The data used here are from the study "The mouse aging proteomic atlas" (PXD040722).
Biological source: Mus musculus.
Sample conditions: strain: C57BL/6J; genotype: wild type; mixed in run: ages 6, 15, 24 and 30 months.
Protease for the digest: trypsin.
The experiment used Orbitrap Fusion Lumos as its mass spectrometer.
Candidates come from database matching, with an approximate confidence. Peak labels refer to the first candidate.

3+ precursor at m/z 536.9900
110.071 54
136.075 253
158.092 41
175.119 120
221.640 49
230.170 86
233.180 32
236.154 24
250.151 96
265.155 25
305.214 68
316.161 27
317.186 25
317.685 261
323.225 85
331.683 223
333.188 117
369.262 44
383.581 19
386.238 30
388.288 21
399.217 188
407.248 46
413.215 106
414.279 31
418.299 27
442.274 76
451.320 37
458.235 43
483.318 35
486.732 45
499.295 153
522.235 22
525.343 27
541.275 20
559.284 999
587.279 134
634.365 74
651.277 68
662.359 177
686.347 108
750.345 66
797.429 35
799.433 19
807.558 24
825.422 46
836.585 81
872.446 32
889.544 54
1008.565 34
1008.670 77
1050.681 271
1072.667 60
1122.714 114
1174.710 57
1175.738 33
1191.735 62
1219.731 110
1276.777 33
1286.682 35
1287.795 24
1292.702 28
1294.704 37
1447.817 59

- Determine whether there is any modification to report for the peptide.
  Yes. Mods: a TMTpro tag on the N-terminus and a TMTpro tag on K1.

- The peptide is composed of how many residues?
  The peptide is 9 residues long.

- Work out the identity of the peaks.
  158.092 -> y_1-NH3+, 175.119 -> y_1+, 305.214 -> intact tag, 316.161 -> y_3-NH3+, 333.188 -> y_3+, 369.262 -> b_1++, 541.275 -> y_5-H2O+, 559.284 -> y_5+, 836.585 -> b_2+, 872.446 -> y_8+, 1050.681 -> b_4+, 1276.777 -> b_6+

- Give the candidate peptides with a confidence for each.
  [TMTpro]-K[TMTpro]VVDPETGR [95%]

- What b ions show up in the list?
  b1, b2, b4 and b6.

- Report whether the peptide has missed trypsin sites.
  1, C-terminal to K1.

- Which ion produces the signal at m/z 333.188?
  m/z 333.188 is assigned as y_3+, that is, the last 3 residues (TGR), charge 1+.